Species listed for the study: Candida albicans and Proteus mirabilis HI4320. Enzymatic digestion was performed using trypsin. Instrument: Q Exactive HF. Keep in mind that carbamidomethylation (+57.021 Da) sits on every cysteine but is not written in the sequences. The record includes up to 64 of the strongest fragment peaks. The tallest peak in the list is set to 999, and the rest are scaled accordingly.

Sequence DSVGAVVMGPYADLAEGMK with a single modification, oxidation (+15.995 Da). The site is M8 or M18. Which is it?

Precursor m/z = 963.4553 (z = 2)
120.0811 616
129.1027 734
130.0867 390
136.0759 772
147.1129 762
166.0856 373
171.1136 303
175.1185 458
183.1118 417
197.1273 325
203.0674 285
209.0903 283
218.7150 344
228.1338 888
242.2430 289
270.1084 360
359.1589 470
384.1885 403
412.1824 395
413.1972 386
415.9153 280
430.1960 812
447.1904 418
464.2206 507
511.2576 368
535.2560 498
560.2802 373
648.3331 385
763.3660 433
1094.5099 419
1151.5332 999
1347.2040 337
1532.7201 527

The modification lies on M8, hence DSVGAVVM[Oxidation]GPYADLAEGMK. Agreement with y4 at 464.2206, y5 at 535.2560 and y11 at 1151.5332 is found for M8 but not for M18.

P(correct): 99%
Fragment annotation: 129.1027 is y1-H2O, 130.0867 is y1-NH3, 136.0759 is imm Y, 147.1129 is y1, 171.1136 is int(AV), 203.0674 is b2, 228.1338 is int(VGA), 359.1589 is b4, 412.1824 is b5-H2O, 430.1960 is b5, 447.1904 is y4-NH3, 464.2206 is y4, 511.2576 is b6-H2O, 535.2560 is y5, 648.3331 is y6, 763.3660 is y7, 1094.5099 is y10, 1151.5332 is y11